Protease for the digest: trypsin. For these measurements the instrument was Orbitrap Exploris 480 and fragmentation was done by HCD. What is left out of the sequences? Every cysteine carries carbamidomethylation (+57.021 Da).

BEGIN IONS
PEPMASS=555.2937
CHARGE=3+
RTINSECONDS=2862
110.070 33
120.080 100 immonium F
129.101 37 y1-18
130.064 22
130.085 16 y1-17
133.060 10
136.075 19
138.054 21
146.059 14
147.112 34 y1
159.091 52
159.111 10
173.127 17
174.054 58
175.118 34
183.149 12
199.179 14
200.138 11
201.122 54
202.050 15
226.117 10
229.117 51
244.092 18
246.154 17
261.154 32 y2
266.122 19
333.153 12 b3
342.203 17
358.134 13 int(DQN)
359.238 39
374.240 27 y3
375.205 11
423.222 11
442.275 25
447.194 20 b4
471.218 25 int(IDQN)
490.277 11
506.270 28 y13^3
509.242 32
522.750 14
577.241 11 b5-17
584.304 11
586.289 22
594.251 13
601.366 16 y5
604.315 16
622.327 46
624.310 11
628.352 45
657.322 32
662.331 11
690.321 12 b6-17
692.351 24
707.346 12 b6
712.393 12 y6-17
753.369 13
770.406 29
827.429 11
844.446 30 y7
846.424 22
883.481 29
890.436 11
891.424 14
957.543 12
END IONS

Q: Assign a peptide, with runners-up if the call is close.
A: FGQNFLIDQNIINK
Est. probability: 0.99